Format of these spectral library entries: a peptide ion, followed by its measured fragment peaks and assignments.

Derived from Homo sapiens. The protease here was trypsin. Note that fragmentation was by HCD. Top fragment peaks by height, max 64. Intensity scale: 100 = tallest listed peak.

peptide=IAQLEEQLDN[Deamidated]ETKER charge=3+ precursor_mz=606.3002
1000.481 = 100 | 872.420 = 82 | 645.372 = 81 | 404.230 = 73 | 517.314 = 72 | 185.166 = 64 | 491.740 = 62 | 983.458 = 62 |
758.456 = 54 | 892.406 = 53 = y7 | 801.386 = 50 | 454.149 = 46 | 778.419 = 43 | 849.465 = 43 | 887.500 = 41 | 325.106 = 38 |
707.388 = 37 | 1005.492 = 37 = y8 | 297.112 = 36 | 526.257 = 31 | 752.868 = 27 = y12^2 | 200.104 = 26 | 852.414 = 26 = y14^2 | 157.135 = 24 = a2 |
213.161 = 24 | 178.055 = 23 | 313.190 = 22 = b3 | 628.350 = 21 | 1099.552 = 20 | 210.027 = 20 | 870.448 = 20 | 347.174 = 20 |
696.325 = 20 = y11^2 | 636.355 = 20 | 982.474 = 19 | 807.888 = 19 = y13-18^2 | 175.120 = 19 = y1 | 777.377 = 18 = y6 | 662.355 = 17 = y5 | 631.797 = 16 = y10^2 |
173.130 = 15 | 303.181 = 15 | 1133.557 = 15 = y9 | 232.142 = 14 | 560.115 = 13 | 960.519 = 13 | 197.130 = 13 | 232.014 = 13 |
654.316 = 13 | 539.251 = 13 | 1262.606 = 13 = y10 | 622.797 = 13 = y10-18^2 | 523.271 = 12 | 632.329 = 12 | 637.295 = 12 | 185.130 = 12 = b2 |
629.337 = 11 | 353.184 = 11 | 687.310 = 11 = y11-18^2 | 389.189 = 11 = y6^2 | 211.011 = 11 | 363.192 = 10 | 305.080 = 10 | 533.310 = 10 = y4
Certainty: 0.99